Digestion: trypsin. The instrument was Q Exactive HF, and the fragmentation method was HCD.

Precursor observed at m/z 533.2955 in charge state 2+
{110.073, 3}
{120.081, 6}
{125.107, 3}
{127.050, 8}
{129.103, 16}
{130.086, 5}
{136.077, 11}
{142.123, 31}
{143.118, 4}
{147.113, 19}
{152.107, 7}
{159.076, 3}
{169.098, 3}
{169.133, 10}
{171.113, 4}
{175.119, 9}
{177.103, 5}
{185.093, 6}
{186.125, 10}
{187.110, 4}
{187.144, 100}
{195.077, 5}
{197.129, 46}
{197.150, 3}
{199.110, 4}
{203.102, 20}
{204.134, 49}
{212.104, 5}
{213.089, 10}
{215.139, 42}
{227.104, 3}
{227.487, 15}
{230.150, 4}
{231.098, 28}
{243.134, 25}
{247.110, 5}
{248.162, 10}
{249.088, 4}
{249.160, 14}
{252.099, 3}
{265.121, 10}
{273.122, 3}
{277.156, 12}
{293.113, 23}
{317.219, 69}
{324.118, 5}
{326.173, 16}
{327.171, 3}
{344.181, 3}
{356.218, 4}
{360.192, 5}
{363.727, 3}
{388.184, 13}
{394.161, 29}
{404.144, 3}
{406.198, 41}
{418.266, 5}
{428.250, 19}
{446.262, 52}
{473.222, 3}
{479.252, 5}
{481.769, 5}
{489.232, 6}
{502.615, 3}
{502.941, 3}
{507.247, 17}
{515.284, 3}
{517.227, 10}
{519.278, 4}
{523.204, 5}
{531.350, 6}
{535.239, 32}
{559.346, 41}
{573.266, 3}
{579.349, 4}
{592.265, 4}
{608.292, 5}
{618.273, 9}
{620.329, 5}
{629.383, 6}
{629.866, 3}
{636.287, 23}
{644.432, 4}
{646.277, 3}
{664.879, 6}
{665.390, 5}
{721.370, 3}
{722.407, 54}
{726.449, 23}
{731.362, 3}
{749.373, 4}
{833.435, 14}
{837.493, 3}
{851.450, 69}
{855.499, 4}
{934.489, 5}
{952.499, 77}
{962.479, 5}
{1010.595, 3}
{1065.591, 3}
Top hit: ITEYIEIGK
Chance of being right: 0.99
Close rivals: none found
PTMs: none | Calculated monoisotopic mass: 1064.5754 Da | Explained intensity: 75% | Bond coverage: 8 of 8 | Order not shown by the fragments: none
Labelled peaks:
ion	m/z
y1	147.113
y2	204.134
y3	317.219
y4	446.262
y5	559.346
y6	722.407
y7	851.450
y8	952.499
b2	215.139
b3	344.181
b4	507.247
b5	620.329
b6	749.373
y1-18	129.103
y1-17	130.086
y2-18	186.125
y2-17	187.110
y4-18	428.250
y7-18	833.435
y8-18	934.489
b2-18	197.129
b3-18	326.173
b4-18	489.232
b6-18	731.362
a2	187.144
a4	479.252
int IG-28	143.118
int IG	171.113
int TE-28	203.102
int TE-18	213.089
int TE	231.098
int IE	243.134
int YI-28	249.160
int EY-28	265.121
int YI	277.156
int EY	293.113
int IEI	356.218
int EYI-18	388.184
int TEY	394.161
int EYI	406.198
int YIEI	519.278
int EYIE	535.239
imm(Y)	136.077